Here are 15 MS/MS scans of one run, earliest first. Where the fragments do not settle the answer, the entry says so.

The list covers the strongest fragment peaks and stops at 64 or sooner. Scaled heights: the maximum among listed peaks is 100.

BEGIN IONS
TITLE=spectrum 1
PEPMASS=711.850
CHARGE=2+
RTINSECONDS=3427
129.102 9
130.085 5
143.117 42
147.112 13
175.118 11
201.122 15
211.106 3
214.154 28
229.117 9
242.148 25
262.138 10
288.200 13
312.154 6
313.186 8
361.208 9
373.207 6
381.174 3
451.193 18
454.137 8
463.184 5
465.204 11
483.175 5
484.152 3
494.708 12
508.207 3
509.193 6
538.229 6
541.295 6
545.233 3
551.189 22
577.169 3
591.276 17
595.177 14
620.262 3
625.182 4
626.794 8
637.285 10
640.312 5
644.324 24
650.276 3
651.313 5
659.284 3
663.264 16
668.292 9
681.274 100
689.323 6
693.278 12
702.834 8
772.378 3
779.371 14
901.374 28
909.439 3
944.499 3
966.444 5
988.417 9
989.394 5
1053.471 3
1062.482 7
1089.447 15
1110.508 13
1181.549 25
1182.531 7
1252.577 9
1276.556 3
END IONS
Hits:
1. [Carbamidomethyl]-IAAGSGHQPADVDK - 85%
Formula: C59H95N19O22
Labelled peaks: 129.102 (y1-H2O) | 130.085 (y1-NH3) | 143.117 (a1) | 147.112 (y1) | 214.154 (a2) | 242.148 (b2) | 262.138 (y2) | 313.186 (b3) | 361.208 (y3) | 591.276 (y12++) | 626.794 (y13++) | 644.324 (y6) | 651.313 (b7) | 702.834 (parent-H2O++) | 772.378 (y7) | 779.371 (b8) | 909.439 (y8) | 966.444 (y9) | 1062.482 (b11) | 1110.508 (y11) | 1181.549 (y12) | 1252.577 (y13)

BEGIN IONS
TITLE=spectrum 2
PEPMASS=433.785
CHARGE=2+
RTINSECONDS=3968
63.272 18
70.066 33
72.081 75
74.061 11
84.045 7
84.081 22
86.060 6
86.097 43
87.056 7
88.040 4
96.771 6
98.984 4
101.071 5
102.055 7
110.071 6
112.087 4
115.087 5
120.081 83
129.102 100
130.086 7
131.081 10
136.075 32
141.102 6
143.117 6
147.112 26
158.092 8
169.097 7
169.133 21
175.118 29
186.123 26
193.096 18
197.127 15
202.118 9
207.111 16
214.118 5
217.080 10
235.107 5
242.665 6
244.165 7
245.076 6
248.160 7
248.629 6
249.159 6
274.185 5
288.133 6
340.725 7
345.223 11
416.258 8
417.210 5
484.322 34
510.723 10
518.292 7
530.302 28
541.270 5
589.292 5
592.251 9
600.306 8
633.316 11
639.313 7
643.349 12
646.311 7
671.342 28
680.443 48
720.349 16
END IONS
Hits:
1. GKPVPLVR picked at isotope +1 - 90%
Formula: C40H72N12O9
Labelled peaks: 70.066 (imm. P) | 72.081 (imm. V) | 84.081 (imm. K-NH3) | 86.097 (imm. L/I) | 112.087 (imm. R-NH3) | 158.092 (y1-NH3) | 169.097 (b2-NH3) | 175.118 (y1) | 186.123 (b2) | 242.665 (y4++) | 274.185 (y2) | 340.725 (y6++) | 484.322 (y4) | 680.443 (y6)

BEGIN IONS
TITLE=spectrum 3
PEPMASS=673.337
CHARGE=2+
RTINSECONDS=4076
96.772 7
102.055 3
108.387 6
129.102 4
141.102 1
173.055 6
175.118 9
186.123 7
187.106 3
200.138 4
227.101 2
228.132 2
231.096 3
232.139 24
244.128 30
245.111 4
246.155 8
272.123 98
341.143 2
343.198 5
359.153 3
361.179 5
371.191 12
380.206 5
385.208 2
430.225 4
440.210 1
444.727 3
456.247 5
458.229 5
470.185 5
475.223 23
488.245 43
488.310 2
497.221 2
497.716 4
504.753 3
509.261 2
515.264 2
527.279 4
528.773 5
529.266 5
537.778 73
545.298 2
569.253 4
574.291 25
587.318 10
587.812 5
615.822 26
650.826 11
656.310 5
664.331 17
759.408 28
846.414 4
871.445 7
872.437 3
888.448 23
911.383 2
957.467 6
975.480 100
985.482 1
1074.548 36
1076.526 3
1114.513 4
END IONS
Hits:
1. DGVVSEK[Carbamidomethyl]VNEGR - 75%
Labelled peaks: 102.055 (imm. E) | 173.055 (b2) | 175.118 (y1) | 187.106 (internal VS) | 232.139 (y2) | 244.128 (a3) | 272.123 (b3) | 343.198 (a4) | 361.179 (y3) | 371.191 (b4) | 380.206 (y6++) | 440.210 (b5-H2O) | 444.727 (y7++) | 475.223 (y4) | 488.245 (y8++) | 528.773 (y9-H2O++) | 529.266 (y9-NH3++) | 537.778 (y9++) | 569.253 (b6-H2O) | 574.291 (y5) | 587.318 (y10++) | 615.822 (y11++) | 664.331 (parent-H2O++) | 759.408 (y6) | 871.445 (b8) | 888.448 (y7) | 957.467 (y8-H2O) | 975.480 (y8) | 985.482 (b9) | 1074.548 (y9)

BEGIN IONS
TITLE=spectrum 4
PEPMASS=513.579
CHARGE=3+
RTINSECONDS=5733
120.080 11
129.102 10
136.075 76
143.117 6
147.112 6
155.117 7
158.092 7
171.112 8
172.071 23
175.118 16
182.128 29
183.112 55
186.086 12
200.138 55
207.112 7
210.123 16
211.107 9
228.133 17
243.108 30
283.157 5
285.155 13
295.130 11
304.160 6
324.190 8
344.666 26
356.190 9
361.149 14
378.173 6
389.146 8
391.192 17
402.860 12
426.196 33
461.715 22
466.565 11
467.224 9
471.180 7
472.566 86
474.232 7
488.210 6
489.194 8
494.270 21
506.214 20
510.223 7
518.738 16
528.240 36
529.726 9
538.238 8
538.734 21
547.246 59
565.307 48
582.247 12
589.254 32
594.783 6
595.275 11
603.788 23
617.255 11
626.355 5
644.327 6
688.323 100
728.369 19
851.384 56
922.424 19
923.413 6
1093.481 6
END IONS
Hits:
1. QVLGNAYVM[Carbamidomethyl]DSER - 40%
Labelled peaks: 136.075 (imm. Y) | 158.092 (y1-NH3) | 175.118 (y1) | 200.138 (a2) | 210.123 (b2-H2O) | 211.107 (b2-NH3) | 228.133 (b2) | 243.108 (internal GNA) | 285.155 (internal LGN) | 304.160 (y2) | 324.190 (b3-NH3) | 356.190 (internal LGNA) | 391.192 (y3) | 488.210 (y4-H2O) | 489.194 (y4-NH3) | 494.270 (b5-H2O) | 506.214 (y4) | 565.307 (b6-H2O) | 728.369 (b7-H2O)

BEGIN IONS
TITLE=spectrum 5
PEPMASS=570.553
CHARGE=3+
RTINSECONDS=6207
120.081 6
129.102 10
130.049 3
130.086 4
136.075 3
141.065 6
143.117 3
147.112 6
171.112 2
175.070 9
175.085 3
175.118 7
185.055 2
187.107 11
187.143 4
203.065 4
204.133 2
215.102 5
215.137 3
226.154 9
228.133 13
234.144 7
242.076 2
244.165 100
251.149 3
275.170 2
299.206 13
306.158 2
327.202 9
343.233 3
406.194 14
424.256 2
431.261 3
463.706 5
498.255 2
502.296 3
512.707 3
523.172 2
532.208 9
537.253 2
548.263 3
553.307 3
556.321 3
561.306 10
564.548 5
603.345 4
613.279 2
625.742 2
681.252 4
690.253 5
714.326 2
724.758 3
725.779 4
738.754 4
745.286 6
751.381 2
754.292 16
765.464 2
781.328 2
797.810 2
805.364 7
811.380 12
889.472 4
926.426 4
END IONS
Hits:
1. DSGAEAEFAEQSSESK + a calcium ion in place of two protons (+37.947 Da) (site open) - 40%
Labelled peaks: 120.081 (imm. F) | 129.102 (y1-H2O) | 130.086 (y1-NH3) | 147.112 (y1) | 175.070 (a2) | 185.055 (b2-H2O) | 203.065 (b2) | 234.144 (y2) | 242.076 (b3-H2O) | 532.208 (y15+++) | 537.253 (y5) | 564.548 (parent-H2O+++) | 625.742 (y11++) | 681.252 (y12-H2O++) | 725.779 (y13++) | 745.286 (y14-H2O++) | 754.292 (y14++) | 797.810 (y15++)

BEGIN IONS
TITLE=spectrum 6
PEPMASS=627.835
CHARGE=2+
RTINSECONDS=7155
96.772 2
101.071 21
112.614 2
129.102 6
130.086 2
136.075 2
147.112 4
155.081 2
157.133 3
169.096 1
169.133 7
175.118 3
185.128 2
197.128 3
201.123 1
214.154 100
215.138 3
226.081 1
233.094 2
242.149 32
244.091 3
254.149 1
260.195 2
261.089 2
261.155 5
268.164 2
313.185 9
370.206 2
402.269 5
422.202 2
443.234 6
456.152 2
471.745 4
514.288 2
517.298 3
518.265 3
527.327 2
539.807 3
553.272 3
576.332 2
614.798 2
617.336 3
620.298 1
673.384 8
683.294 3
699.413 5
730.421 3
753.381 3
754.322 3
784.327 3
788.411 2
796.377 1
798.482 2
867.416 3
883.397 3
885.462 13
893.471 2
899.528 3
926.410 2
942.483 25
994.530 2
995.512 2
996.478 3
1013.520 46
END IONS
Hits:
1. [Carbamidomethyl]-AIAGPDGVDAAIK - 60%
Labelled peaks: 101.071 (a1) | 129.102 (y1-H2O) | 130.086 (y1-NH3) | 147.112 (y1) | 155.081 (internal GP) | 157.133 (internal IA-CO) | 185.128 (internal IA) | 214.154 (a2) | 242.149 (b2) | 260.195 (y2) | 313.185 (b3) | 370.206 (b4) | 402.269 (y4) | 443.234 (y9++) | 471.745 (y10++) | 517.298 (y5) | 673.384 (y7) | 788.411 (y8) | 885.462 (y9) | 942.483 (y10) | 995.512 (y11-H2O) | 1013.520 (y11)

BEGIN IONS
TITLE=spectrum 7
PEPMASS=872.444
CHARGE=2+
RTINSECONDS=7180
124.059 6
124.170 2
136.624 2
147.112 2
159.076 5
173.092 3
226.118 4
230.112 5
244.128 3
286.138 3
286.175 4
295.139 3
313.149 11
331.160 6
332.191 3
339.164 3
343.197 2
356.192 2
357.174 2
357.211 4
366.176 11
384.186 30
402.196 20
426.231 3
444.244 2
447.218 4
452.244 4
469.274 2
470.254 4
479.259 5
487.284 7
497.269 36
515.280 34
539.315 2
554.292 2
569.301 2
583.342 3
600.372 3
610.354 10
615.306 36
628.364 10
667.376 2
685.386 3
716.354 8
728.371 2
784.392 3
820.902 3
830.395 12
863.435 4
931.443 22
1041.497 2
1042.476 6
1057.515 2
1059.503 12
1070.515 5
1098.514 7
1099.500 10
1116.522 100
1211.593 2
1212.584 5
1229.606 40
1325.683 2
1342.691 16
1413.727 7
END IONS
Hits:
1. SAATALIGQTNTPAS[Formyl]GGAK - 90%
Formula: C72H122N22O28
Labelled peaks: 147.112 (y1) | 159.076 (b2) | 173.092 (internal AT) | 226.118 (internal AAT-H2O) | 230.112 (b3) | 244.128 (internal AAT) | 286.175 (internal TAL) | 313.149 (b4-H2O) | 331.160 (b4) | 332.191 (y4) | 357.211 (internal ATAL) | 384.186 (b5-H2O) | 402.196 (b5) | 447.218 (y5) | 487.284 (a6) | 497.269 (b6-H2O) | 515.280 (b6) | 600.372 (a7) | 610.354 (b7-H2O) | 615.306 (y7) | 628.364 (b7) | 667.376 (b8-H2O) | 685.386 (b8) | 716.354 (y8) | 830.395 (y9) | 863.435 (parent-H2O++) | 931.443 (y10) | 1041.497 (y11-H2O) | 1042.476 (y11-NH3) | 1059.503 (y11) | 1098.514 (y12-H2O) | 1099.500 (y12-NH3) | 1116.522 (y12) | 1211.593 (y13-H2O) | 1212.584 (y13-NH3) | 1229.606 (y13) | 1342.691 (y14) | 1413.727 (y15)

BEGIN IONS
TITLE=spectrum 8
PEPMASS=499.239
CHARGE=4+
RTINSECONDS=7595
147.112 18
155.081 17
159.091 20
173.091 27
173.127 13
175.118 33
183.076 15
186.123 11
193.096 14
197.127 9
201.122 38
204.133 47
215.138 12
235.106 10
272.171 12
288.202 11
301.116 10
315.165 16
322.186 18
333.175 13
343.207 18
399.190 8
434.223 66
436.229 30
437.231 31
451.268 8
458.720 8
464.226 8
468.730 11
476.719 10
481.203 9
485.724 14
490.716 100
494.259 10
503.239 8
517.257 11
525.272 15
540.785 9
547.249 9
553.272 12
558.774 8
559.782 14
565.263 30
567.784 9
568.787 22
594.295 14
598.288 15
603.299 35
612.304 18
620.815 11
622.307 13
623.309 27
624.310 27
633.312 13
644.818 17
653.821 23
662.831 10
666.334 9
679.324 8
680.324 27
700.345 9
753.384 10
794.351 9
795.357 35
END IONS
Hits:
1. [Carbamidomethyl]-ATHDIFMPALSSTMTEGK - 15%
2. ATH[Carbamidomethyl]DIFMPALSSTMTEGK - 10%
3. ATHDIFM[Carbamidomethyl]PALSSTMTEGK - 5%
The site of the modification is ambiguous.
Labelled peaks for the leading candidate: 147.112 (y1) | 186.123 (y2-H2O) | 204.133 (y2) | 315.165 (y3-H2O) | 333.175 (y3) | 434.223 (y4) | 476.719 (b8-H2O++) | 485.724 (b8++) | 547.249 (y5-H2O) | 565.263 (y5)

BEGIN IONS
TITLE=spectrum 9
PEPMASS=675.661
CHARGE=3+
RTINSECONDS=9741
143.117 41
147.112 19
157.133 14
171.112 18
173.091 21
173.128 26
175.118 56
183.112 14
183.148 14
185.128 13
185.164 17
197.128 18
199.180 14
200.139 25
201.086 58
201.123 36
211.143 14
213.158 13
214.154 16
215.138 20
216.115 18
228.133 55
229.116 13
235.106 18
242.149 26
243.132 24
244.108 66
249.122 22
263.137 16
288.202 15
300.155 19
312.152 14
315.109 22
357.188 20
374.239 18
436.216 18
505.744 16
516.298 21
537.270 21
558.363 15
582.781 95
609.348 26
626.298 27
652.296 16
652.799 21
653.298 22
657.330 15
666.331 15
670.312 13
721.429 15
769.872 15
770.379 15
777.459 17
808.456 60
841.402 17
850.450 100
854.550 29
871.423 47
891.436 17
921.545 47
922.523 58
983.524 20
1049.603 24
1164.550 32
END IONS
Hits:
1. GWLESISSPGC[Carbamidomethyl]PGSPHLSR picked at isotope +1 - 99%
Formula: C87H134N26O28S
Labelled peaks: 175.118 (y1) | 216.115 (a2) | 244.108 (b2) | 315.109 (internal PGC[Carbamidomethyl]) | 357.188 (b3) | 505.744 (y9++) | 582.781 (y11++) | 609.348 (y5) | 626.298 (y12++) | 769.872 (y15++) | 770.379 (y15++ isotope) | 850.450 (y8) | 1164.550 (y11)

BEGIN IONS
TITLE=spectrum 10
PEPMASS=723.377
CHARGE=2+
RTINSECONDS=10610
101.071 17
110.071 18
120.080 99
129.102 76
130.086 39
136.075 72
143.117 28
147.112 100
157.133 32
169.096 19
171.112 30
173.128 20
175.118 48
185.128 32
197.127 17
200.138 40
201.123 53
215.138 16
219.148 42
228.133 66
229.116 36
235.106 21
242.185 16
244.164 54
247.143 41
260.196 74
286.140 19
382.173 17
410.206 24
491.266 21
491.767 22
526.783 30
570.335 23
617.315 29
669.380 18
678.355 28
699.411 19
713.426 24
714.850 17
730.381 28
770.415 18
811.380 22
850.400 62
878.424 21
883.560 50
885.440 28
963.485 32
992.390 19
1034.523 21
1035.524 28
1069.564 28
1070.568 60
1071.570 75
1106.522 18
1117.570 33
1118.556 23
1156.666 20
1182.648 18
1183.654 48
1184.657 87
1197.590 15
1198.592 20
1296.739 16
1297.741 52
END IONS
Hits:
1. VFYALGDGTTPFR picked at isotope +2 - 90%
Formula: C68H98N16O19
Labelled peaks: 120.080 (imm. F) | 136.075 (imm. Y) | 175.118 (y1) | 219.148 (a2) | 247.143 (b2) | 286.140 (internal LGD) | 382.173 (internal FYA) | 410.206 (b3) | 678.355 (y6) | 850.400 (y8) | 963.485 (y9) | 1034.523 (y10) | 1035.524 (y10 isotope) | 1197.590 (y11) | 1198.592 (y11 isotope)

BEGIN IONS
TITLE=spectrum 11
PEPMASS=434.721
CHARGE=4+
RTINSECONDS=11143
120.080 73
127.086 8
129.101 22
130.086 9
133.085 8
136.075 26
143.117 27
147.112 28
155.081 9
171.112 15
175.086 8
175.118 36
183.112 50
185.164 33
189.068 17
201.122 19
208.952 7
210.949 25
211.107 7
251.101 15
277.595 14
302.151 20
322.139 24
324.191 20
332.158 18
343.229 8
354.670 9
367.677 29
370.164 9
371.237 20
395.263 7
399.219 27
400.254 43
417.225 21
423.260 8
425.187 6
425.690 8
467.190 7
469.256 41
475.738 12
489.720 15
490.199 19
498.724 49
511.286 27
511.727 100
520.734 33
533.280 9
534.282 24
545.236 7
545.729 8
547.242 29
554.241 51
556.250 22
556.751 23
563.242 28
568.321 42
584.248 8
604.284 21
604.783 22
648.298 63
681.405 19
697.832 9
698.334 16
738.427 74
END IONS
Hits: no reliable match

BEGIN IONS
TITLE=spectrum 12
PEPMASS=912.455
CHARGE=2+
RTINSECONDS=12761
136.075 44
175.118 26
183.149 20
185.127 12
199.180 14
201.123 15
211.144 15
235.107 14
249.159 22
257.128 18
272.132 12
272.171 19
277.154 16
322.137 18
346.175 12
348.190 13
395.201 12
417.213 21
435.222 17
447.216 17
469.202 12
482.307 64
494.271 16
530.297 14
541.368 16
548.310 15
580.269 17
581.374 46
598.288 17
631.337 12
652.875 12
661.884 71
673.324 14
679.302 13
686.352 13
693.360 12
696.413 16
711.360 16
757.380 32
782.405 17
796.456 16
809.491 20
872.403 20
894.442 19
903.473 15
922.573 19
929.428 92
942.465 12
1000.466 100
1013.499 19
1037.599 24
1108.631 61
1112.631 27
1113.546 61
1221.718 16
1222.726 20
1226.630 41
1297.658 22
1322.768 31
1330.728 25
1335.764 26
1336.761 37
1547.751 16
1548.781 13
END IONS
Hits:
1. YISYALLAGDASVLDD[Dehydrated]R - 85%
Formula: C82H126N20O27
Labelled peaks: 136.075 (imm. Y) | 175.118 (y1) | 249.159 (a2) | 272.132 (y2) | 277.154 (b2) | 322.137 (internal SYA) | 346.175 (b3-H2O) | 348.190 (internal YAL) | 435.222 (internal ISYA) | 580.269 (b5-H2O) | 598.288 (b5) | 686.352 (y6) | 693.360 (b6-H2O) | 711.360 (b6) | 757.380 (y7) | 872.403 (y8) | 929.428 (y9) | 1000.466 (y10) | 1113.546 (y11) | 1226.630 (y12) | 1297.658 (y13) | 1547.751 (y15)

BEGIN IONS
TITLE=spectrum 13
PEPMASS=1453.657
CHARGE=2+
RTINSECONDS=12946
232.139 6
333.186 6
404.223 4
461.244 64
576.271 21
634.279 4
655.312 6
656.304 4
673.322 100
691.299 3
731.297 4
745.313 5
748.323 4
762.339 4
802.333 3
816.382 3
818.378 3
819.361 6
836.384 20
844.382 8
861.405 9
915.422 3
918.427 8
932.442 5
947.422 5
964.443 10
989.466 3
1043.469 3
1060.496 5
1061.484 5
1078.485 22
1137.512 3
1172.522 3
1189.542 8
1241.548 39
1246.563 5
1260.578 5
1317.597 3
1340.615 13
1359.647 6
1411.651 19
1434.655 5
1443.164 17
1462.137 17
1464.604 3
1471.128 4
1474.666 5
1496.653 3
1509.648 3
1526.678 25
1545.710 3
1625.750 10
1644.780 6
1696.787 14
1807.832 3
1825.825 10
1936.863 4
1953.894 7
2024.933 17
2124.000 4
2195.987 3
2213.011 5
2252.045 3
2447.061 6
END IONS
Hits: no confident match

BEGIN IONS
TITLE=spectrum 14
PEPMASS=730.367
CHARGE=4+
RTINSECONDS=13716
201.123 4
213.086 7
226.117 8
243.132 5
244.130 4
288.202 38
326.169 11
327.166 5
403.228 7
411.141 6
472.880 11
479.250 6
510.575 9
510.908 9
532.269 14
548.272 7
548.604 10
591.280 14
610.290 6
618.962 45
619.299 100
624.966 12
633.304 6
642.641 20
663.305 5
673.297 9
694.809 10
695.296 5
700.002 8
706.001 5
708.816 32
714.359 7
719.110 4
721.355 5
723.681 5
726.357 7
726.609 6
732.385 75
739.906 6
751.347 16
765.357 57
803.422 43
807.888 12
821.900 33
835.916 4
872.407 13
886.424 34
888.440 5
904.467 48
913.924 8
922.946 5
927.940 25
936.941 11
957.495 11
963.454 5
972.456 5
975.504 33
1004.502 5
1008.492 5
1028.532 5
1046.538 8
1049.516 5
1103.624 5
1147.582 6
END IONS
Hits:
1. M[Oxidation]GS[Dehydrated]HPSLATAEHGAALLETAATALSEDLR - 25%
2. M[Oxidation]GSHPSLATAE[Dehydrated]HGAALLETAATALSEDLR - 25%
3. M[Oxidation]GSHPSLAT[Dehydrated]AEHGAALLETAATALSEDLR - 20%
4. M[Oxidation]GSHPS[Dehydrated]LATAEHGAALLETAATALSEDLR - 15%
The site of the modification is ambiguous.
Labelled peaks for the leading candidate: 201.123 (internal SL) | 226.117 (internal ATA-H2O) | 243.132 (internal LE) | 244.130 (internal ATA) | 288.202 (y2) | 403.228 (y3) | 411.141 (b4) | 472.880 (b15+++) | 479.250 (y9-H2O++) | 510.575 (b16+++) | 510.908 (b16+++ isotope) | 532.269 (y4) | 548.272 (b17+++) | 548.604 (b17+++ isotope) | 591.280 (b18+++) | 619.299 (y5) | 624.966 (b19+++) | 673.297 (b14++) | 706.001 (b22+++) | 708.816 (b15++) | 714.359 (parent-CH4SO++++) | 732.385 (y6) | 765.357 (b16++) | 803.422 (y7) | 821.900 (b17++) | 886.424 (b18++) | 904.467 (y8) | 927.940 (b19-H2O++) | 936.941 (b19++) | 957.495 (y9-H2O) | 963.454 (b20-H2O++) | 972.456 (b20++) | 975.504 (y9) | 1028.532 (y10-H2O) | 1046.538 (y10) | 1147.582 (y11)

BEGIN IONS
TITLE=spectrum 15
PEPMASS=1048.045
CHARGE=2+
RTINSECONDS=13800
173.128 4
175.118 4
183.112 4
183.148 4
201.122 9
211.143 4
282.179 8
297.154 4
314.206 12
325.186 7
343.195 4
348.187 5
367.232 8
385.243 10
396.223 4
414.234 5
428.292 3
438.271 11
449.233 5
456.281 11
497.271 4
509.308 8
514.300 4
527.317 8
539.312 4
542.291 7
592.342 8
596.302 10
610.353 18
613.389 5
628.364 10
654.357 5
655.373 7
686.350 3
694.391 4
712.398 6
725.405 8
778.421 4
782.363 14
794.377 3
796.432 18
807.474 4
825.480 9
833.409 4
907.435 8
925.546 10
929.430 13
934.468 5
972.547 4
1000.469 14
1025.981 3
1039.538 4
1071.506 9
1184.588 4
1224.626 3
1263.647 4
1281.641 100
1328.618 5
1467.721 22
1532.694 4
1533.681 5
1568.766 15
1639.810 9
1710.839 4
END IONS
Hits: not identified

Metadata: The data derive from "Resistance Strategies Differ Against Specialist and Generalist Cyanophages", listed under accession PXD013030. The sample: organism: Synechococcus; treatment: cyanophage infection. The enzyme used for digestion was trypsin. Acquired on Q Exactive with HCD.